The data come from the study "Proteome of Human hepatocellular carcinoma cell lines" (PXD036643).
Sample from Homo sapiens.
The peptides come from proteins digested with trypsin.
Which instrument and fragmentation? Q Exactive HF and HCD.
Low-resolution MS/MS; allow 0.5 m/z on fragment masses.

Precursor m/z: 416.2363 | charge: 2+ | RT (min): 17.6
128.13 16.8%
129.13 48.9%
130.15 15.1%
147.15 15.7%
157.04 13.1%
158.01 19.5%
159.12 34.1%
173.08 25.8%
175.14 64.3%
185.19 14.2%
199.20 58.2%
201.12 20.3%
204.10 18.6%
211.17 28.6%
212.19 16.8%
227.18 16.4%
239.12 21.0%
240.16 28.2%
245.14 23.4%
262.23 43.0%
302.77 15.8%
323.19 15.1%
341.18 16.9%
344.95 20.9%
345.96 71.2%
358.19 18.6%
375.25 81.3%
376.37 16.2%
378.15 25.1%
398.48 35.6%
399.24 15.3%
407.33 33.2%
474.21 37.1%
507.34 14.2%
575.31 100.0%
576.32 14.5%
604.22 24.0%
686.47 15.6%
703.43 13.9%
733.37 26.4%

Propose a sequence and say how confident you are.
#1 QQTVLSR (0.99)

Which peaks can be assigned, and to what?
- y1-H2O, 157.04
- y1, 175.14
- b2-H2O, 239.12
- b2-NH3, 240.16
- y2-NH3, 245.14
- y2, 262.23
- b3-NH3, 341.18
- b3, 358.19
- y3, 375.25
- y3 isotope, 376.37
- parent-H2O^2, 407.33
- y4, 474.21
- y5, 575.31
- y5 isotope, 576.32
- y6, 703.43